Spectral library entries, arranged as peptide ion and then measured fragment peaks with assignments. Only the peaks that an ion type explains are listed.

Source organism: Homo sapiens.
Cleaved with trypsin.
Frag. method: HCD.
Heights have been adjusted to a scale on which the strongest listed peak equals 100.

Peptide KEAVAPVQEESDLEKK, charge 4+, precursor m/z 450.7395
[129.1025, 100] y1-H2O;
[499.2867, 61] b5;
[147.1130, 30] y1;
[130.0866, 28] y1-NH3;
[102.0555, 27] immonium E;
[275.2076, 21] y2;
[240.1348, 20] b2-H2O;
[428.2495, 18] b4;
[329.1820, 17] b3;
[258.1453, 16] b2;
[101.0716, 15] immonium Q;
[517.3374, 11] y4;
[471.2919, 9] a5;
[386.2425, 9] y3-H2O;
[544.7672, 8] y9-NH3++;
[544.2676, 8] y9-H2O++;
[719.3951, 8] y6;
[632.3630, 7] y5;
[848.4308, 7] y7;
[257.1969, 6] y2-H2O;
[325.1870, 6] int. PVQ;
[311.1715, 6] b3-H2O;
[282.1461, 5] int. EAV-H2O;
[977.4669, 5] y8;
[404.2524, 5] y3;
[101.1079, 3] a1;
[596.3397, 3] b6;
[481.2794, 3] b5-H2O;
[300.1554, 3] int. EAV;
[415.7169, 3] y7-H2O++;
[241.1177, 2] b2-NH3;
[480.2388, 2] y8-H2O++;
[959.4771, 2] y8-H2O;
[316.1503, 2] int. SDL;
[298.6754, 2] b6++;
[410.2389, 2] b4-H2O;
[258.1807, 2] y2-NH3;
[301.1889, 2] a3
ID confidence: 99%

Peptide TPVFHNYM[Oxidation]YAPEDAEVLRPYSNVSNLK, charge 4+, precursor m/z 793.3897
[965.9952, 100] y17++;
[136.0755, 90] immonium Y;
[503.7253, 80] b8++;
[430.2075, 47] b7++;
[199.1073, 39] b2;
[494.7202, 33] b8-H2O++;
[342.1291, 32] int. PED;
[147.1126, 30] y1;
[260.1964, 29] y2;
[129.1021, 26] y1-H2O;
[795.9351, 25] y14++ 13C;
[461.2708, 24] y4;
[859.4065, 23] b7;
[852.9470, 22] y15++;
[1021.5267, 20] y9;
[171.1126, 20] a2;
[227.1023, 19] int. PE;
[542.2089, 18] int. PEDAE;
[644.3334, 18] y17+++;
[120.0806, 18] immonium F;
[696.3452, 16] b6;
[374.2392, 14] y3;
[795.4343, 13] y14++;
[585.2552, 12] b9++;
[348.6755, 11] b6++;
[130.0861, 11] y1-NH3;
[957.4844, 10] y17-NH3++;
[1001.5099, 10] y18++;
[641.2783, 10] int. PEDAEV;
[413.1657, 9] int. APED;
[582.3004, 9] b5;
[421.2038, 9] b7-H2O++;
[444.2427, 8] y4-NH3;
[202.0820, 8] int. SN;
[285.1347, 7] int. FH;
[576.2496, 7] b9-H2O++;
[298.1760, 7] b3;
[595.2939, 7] int. PVFHN;
[311.1054, 7] int. YM[Oxidation];
[357.2124, 7] y3-NH3;
[554.3040, 7] a5;
[110.0710, 6] immonium H;
[316.1136, 6] int. EDA
ID confidence: 99%

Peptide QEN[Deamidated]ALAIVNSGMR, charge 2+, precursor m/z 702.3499
[847.4456, 100] y8;
[693.8477, 86] parent-H2O++ 13C;
[427.1461, 83] b4-NH3;
[663.3244, 71] y6;
[693.3462, 70] parent-H2O++;
[776.4081, 70] y7;
[960.5296, 51] y9;
[1146.5950, 39] y11;
[175.1191, 38] y1;
[355.1252, 35] b3-H2O;
[564.2565, 34] y5;
[540.2300, 33] b5-NH3;
[240.0979, 30] b2-H2O;
[258.1088, 27] b2;
[241.0815, 27] b2-NH3;
[1031.5690, 25] y10;
[230.1136, 25] a2;
[426.1617, 19] b4-H2O;
[611.2692, 15] b6-NH3;
[185.1286, 14] int. AL;
[101.0715, 13] a1;
[157.1338, 12] int. AL-CO;
[356.1124, 10] b3-NH3;
[450.2127, 9] y4;
[539.2455, 8] b5-H2O;
[185.1654, 8] int. IV-CO;
[547.2303, 7] y5-NH3;
[158.0926, 7] y1-NH3;
[444.1710, 7] b4;
[610.2798, 6] b6-H2O;
[213.1598, 6] int. IV;
[358.1713, 5] int. VNSG;
[371.1917, 5] int. N[Deamidated]ALA
ID confidence: 99%

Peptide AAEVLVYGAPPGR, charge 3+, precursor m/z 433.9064
[426.2456, 100] y4;
[136.0758, 72] immonium Y;
[554.3054, 67] y6;
[213.6266, 48] y4++;
[329.1931, 38] y3;
[717.3681, 36] y7;
[371.1916, 20] b4;
[484.2740, 19] b5;
[497.2838, 18] y5;
[583.3493, 17] b6;
[272.1237, 17] b3;
[143.0814, 17] b2;
[115.0869, 16] a2;
[175.1187, 15] y1;
[409.2184, 15] y4-NH3;
[221.0919, 11] int. YG;
[408.2346, 10] y4-H2O;
[201.1235, 10] int. EV-CO;
[213.1584, 9] int. VL;
[232.1407, 8] y2;
[229.1180, 5] int. EV;
[456.2793, 5] a5;
[300.1529, 4] int. AEV;
[816.4319, 4] y8;
[342.2034, 4] int. EVL;
[185.1647, 4] int. VL-CO;
[312.1664, 3] y3-NH3;
[263.1398, 3] int. VY;
[169.0972, 2] int. AP;
[324.1918, 2] int. EVL-H2O;
[292.1312, 2] int. YGA;
[193.0972, 2] int. YG-CO;
[129.0656, 2] int. GA
ID confidence: 99%

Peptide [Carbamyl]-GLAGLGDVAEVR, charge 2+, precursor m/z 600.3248
[745.3847, 100] y7;
[214.1185, 73] b2;
[915.4901, 70] y9;
[285.1557, 66] b3;
[342.1773, 50] b4;
[175.1187, 39] y1;
[573.3361, 38] y5;
[274.1867, 29] y2;
[986.5239, 27] y10;
[858.4694, 22] y8;
[688.3621, 18] y6;
[474.2666, 17] y4;
[229.1183, 16] int. EV;
[102.0552, 15] immonium E;
[228.1348, 14] int. GLG;
[343.1634, 8] int. GLGD
ID confidence: 99%